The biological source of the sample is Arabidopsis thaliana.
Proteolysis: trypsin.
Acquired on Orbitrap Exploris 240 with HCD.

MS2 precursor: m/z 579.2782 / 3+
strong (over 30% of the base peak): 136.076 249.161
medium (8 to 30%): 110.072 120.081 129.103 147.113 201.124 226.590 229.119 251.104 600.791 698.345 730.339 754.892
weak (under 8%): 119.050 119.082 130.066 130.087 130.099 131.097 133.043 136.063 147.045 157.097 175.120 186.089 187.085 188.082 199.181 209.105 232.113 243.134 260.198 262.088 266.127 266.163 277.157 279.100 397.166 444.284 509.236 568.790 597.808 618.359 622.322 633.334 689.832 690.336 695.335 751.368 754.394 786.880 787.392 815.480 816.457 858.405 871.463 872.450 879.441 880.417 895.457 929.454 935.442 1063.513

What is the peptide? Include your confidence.
- YIC(cam)VHQQESM(ox)PSLK - firm

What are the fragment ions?
147.113: y1, 260.198: y2, 444.284: y4, 1063.513: y9, 600.791: y10++, 730.339: y12++, 786.880: y13++, 277.157: b2, 129.103: y1-H2O, 130.087: y1-NH3, 568.790: y10-CH4SO++, 698.345: y12-CH4SO++, 249.161: a2, 201.124: internal SL, 266.127: internal HQ, 397.166: internal C(cam)VH, 110.072: imm(H), 133.043: imm(C(cam)), 136.076: imm(Y)